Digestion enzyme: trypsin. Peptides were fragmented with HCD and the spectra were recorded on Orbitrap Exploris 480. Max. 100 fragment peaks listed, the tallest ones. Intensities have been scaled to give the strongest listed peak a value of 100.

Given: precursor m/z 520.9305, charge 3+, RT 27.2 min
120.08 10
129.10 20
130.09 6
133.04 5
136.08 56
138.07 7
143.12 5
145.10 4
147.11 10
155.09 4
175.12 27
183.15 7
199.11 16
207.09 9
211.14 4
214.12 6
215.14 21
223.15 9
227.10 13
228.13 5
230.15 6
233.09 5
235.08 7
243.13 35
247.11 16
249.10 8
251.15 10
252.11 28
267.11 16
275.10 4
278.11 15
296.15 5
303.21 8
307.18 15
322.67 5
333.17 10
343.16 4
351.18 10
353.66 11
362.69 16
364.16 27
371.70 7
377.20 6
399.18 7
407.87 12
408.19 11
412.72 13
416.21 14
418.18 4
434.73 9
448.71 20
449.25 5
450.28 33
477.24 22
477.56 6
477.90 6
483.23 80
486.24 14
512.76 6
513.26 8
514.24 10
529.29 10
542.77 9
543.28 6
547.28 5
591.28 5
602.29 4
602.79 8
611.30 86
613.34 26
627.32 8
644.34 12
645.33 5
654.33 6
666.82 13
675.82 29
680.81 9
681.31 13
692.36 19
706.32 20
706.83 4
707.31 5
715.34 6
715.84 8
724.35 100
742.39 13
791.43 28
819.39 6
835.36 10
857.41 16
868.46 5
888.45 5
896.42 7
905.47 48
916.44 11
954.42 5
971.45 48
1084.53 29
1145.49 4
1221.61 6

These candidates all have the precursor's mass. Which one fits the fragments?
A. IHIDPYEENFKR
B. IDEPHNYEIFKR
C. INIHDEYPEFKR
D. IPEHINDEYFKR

The peptide is IPEHINDEYFKR (D). Series b and y, matched ions: 5 for A, 6 for B, 5 for C and 19 for D.

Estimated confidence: 0.99
Fragment matches:
y1 +R: 175.12
y2 +K: 303.21
y3 +F: 450.28
y4 +Y: 613.34
y4 2+: 307.18
y5 +E: 742.39
y5 2+: 371.70
y6 +D: 857.41
y7 +N: 971.45
y7 2+: 486.24
y8 +I: 1084.53
y8 2+: 542.77
y9 +H: 1221.61
y9 2+: 611.30
y9 3+: 407.87
y10 2+ +E: 675.82
y11 2+ +P: 724.35
y11 3+: 483.23
b2 +IP: 211.14
b4 +EH: 477.24
b7 +IND: 819.39
y5-H2O 2+: 362.69
y7-NH3: 954.42
y9-H2O 2+: 602.29
y9-NH3 2+: 602.79
y10-H2O 2+: 666.82
y11-H2O 2+: 715.34
y11-NH3 2+: 715.84
a2: 183.15
a4: 449.25
int PE-CO: 199.11
int HI-CO: 223.15
int PE: 227.10
int IN: 228.13
int EH-H2O: 249.10
int HI: 251.15
int EH: 267.11
int IND: 343.16
int PEH: 364.16
int PEHIN: 591.28
int PEHIND: 706.32
imm. F: 120.08
imm. Y: 136.08